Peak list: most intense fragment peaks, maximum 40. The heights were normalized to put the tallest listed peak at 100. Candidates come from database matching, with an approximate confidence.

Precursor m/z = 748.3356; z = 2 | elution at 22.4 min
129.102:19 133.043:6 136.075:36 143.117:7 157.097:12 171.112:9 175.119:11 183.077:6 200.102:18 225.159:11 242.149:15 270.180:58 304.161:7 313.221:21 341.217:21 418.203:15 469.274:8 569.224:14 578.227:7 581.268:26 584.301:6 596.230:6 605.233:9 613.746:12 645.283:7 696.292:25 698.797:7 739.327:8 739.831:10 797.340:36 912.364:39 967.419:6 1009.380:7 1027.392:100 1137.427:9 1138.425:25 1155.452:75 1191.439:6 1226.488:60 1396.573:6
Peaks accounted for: y8 at 1027.392; y9 at 1155.452; y10 at 1226.488; b3 at 270.180; y7 at 912.364; y6 at 797.340; imm(Y) at 136.075; y4 at 581.268; y5 at 696.292; y9-NH3 at 1138.425; a4 at 313.221; b4 at 341.217; a2 at 129.102; internal-AQ at 200.102; y3 at 418.203; internal-GLA at 242.149; y9-H2O++ at 569.224; b2 at 157.097; y10++ at 613.746; y1 at 175.119; precursor-H2O++ isotope at 739.831; internal-GL at 171.112; y10-NH3++ at 605.233; precursor-H2O++ at 739.327; b5 at 469.274; y9++ at 578.227; y2 at 304.161; y12++ at 698.797; internal-GL-CO at 143.117; y8-H2O at 1009.380; b6 at 584.301
Candidate sequences:
1. VGLAQDDTDYNER - almost certain
Formula: C61H94N18O26
Calculated monoisotopic mass: 1494.6587 Da
Error: -1.3 ppm
Cleavages seen: 12 of 12
Precursor neutral mass: 1494.657 Da
Order taken from the database: none

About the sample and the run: Bottom-up proteomic characterization of crude venom from the Amazonian scorpion Tityus metuendus, part of a comparison of venoms from three Amazonian scorpion species with Tityus serrulatus as reference. This dataset holds a single run of T. metuendus venom digested with the multi-enzymatic limited digestion (MELD) protocol. Fragmentation method: HCD.